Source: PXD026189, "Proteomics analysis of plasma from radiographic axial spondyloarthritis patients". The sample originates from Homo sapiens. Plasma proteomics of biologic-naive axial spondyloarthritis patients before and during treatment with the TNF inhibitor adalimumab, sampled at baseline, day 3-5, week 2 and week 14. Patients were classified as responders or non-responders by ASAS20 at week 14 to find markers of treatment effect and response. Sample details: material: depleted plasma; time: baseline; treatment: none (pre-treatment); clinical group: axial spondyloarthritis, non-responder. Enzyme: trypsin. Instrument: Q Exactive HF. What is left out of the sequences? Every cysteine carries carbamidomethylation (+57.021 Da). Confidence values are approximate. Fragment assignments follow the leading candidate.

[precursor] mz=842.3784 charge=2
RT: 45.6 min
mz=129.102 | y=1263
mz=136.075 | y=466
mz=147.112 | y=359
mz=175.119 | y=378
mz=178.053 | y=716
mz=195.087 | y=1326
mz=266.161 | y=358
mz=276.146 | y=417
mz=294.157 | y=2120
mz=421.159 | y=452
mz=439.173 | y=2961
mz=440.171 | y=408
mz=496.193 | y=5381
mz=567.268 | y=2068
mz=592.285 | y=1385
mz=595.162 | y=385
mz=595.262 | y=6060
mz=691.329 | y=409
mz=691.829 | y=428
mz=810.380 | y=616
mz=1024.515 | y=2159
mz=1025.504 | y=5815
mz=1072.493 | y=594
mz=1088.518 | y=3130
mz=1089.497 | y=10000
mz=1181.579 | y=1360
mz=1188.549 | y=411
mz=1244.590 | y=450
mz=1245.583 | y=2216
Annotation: 175.119 (y1); 592.285 (y6); 1089.497 (y11); 1245.583 (y13); 691.829 (y14++); 439.173 (b3); 496.193 (b4); 595.262 (b5); 1025.504 (y11-CH4SO); 421.159 (b3-H2O); 567.268 (a5); 810.380 (parent-CH4SO++); 195.087 (int. HG); 294.157 (int. HGV)
Match: DWHGVPGQ(deam)VDAAM(ox)AGR, 80%
Precursor neutral mass: 1682.742 Da